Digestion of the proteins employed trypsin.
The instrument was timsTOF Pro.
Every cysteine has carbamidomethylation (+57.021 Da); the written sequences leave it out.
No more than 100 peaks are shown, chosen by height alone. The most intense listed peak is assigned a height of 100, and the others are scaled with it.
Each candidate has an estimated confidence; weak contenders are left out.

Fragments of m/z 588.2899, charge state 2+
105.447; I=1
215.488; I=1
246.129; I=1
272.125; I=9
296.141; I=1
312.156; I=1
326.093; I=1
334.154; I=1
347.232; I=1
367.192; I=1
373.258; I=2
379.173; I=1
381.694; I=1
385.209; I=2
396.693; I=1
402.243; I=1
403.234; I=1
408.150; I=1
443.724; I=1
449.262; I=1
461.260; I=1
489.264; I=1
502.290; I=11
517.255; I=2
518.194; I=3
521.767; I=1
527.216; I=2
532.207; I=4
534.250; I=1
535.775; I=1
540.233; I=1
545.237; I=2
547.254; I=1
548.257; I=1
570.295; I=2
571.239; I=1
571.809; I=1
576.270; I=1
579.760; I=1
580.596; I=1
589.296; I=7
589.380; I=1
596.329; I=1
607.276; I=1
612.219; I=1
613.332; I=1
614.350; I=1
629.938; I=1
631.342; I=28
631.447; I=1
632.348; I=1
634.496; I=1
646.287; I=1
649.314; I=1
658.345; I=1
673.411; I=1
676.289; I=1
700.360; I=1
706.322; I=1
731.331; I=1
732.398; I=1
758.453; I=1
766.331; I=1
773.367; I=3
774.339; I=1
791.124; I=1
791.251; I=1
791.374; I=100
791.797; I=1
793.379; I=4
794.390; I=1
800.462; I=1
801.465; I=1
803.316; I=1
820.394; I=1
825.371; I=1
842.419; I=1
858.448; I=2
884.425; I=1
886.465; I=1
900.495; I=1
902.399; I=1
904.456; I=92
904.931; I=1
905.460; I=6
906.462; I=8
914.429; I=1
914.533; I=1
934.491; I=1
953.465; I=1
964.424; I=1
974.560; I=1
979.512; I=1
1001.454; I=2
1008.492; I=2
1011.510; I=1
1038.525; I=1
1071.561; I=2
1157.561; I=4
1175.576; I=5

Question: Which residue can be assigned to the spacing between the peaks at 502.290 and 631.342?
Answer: Difference 129.052, in line with glutamate (E) (residue mass 129.043).

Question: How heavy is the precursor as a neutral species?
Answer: The value is 1174.565 Da, the product of (m/z − 1.00728) and 2.

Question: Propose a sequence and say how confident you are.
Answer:
* DGVLCEEVVR (99%)

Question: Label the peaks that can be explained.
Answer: y3+ = 373.26, y4+ = 502.29, y5+ = 631.34, y6+ = 791.37, y7+ = 904.46, b3+ = 272.13, b4+ = 385.21, b5+ = 545.24, b7+ = 803.32, b8+ = 902.40, b9+ = 1001.45, y5-H2O+ = 613.33, y6-H2O+ = 773.37, y6-NH3+ = 774.34, y7-H2O++ = 443.72, y9-H2O++ = 521.77, b4-H2O+ = 367.19, parent+ = 1175.58, internal-CEEV = 518.19, internal-LCEE = 532.21, y5+ iso1 = 632.35, y7+ iso1 = 905.46